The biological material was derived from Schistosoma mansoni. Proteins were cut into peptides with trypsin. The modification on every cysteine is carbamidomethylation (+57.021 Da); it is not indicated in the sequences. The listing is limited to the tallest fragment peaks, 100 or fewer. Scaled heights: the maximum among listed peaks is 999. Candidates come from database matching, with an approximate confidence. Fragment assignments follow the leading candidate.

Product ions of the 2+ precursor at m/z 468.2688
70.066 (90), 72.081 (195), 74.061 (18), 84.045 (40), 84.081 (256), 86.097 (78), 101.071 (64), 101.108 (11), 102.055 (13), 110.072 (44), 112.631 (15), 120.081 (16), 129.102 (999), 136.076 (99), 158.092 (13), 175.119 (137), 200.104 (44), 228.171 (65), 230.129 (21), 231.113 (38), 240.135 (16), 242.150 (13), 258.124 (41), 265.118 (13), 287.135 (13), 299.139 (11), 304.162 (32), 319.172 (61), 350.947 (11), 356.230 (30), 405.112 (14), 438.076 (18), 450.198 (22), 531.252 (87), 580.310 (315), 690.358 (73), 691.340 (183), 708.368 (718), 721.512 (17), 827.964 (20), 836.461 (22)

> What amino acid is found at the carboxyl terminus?
It is arginine (R).

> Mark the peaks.
175.12 (y1 +R), 304.16 (y2 +E), 580.31 (y4 +LY), 708.37 (y5 +Q), 836.46 (y6 +K), 228.17 (b2 +VK), 356.23 (b3 +Q), 158.09 (y1-NH3), 287.14 (y2-NH3), 450.20 (y3-NH3), 690.36 (y5-H2O), 691.34 (y5-NH3), 242.15 (QL internal), 72.08 (imm(V)), 84.05 (imm(E-H2O)), 84.08 (imm(K-NH3)), 86.10 (imm(L/I)), 101.07 (imm(Q)), 101.11 (imm(K)), 102.06 (imm(E)), 136.08 (imm(Y))

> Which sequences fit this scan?
VKQLYER
Confidence in the match: almost certain, 99%

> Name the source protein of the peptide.
Putative troponin I (A0A3Q0KCV6), residues 132 to 138 (not unique: other genes encoding it, 1).